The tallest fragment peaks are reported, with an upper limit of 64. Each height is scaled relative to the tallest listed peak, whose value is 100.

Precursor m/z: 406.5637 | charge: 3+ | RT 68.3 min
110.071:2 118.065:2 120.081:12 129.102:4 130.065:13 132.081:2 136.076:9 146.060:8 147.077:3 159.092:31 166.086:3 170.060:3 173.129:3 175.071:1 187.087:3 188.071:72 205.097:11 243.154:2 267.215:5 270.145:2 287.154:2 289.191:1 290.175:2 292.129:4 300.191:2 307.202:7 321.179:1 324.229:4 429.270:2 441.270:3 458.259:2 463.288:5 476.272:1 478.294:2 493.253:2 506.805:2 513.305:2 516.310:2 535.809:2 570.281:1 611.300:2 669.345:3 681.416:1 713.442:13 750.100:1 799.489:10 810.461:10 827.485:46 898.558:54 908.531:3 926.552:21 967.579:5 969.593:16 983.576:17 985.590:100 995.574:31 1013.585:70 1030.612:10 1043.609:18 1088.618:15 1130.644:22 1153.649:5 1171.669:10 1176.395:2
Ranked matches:
1) SSLRLRNVSW | almost certain
Molecular formula: C53H88N18O15
Calculated mass: 1216.6677 Da
Matched intensity: 62%
Source protein: Monocyte differentiation antigen CD14 (CD14, P08571)
Residues: 145-154
Precursor neutral mass: 1216.669 Da
Annotation:
205.097,y1 +W
292.129,y2 +S
1043.609,y8
1130.644,y9 +S
175.071,b2 +SS
713.442,b6
827.485,b7 +N
926.552,b8 +V
1013.585,b9 +S
187.087,y1-H2O
513.305,y8-H2O 2+
270.145,b3-H2O
810.461,b7-NH3
995.574,b9-H2O
147.077,a2
799.489,a7
898.558,a8
985.590,a9
159.092,imm(W)

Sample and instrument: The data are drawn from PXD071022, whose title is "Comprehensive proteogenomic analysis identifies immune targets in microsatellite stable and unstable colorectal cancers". This one is from Homo sapiens. Sample conditions: material: primary tumor tissue (colon); clinical group: colorectal adenocarcinoma; extract: HLA class I peptides (W6/32 immunoprecipitation). Which protease was used? None; the peptides were measured undigested. Acquisition was done on Orbitrap Ascend.